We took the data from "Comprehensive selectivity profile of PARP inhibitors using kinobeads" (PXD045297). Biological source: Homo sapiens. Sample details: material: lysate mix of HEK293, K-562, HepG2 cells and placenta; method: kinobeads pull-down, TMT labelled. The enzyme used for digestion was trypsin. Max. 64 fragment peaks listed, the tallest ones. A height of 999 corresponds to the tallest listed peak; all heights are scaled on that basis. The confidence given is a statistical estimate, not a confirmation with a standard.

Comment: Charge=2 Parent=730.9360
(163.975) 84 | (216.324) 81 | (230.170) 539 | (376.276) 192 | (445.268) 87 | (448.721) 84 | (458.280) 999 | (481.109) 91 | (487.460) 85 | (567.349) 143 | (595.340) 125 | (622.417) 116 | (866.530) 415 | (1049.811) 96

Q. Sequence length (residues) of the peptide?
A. A total of 8 residues.

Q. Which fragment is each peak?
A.
376.276  y1 +K(tmt)
622.417  y3 +FV
866.530  y5 +PF
458.280  b2 +(tmt)-LD
595.340  b3 +H
567.349  a3
230.170  cleaved tag

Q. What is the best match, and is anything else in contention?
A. (tmt)-LDHPFFVK(tmt) [0.98]

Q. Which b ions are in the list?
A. b2 and b3.

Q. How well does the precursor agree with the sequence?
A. Theory gives m/z 730.9369; the error is then -1.3 ppm.

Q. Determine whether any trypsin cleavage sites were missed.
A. None present.

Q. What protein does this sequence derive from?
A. 3-phosphoinositide-dependent protein kinase 1 (PDPK1, O15530), residues 137 to 144 (other genes whose proteins hold it: 1).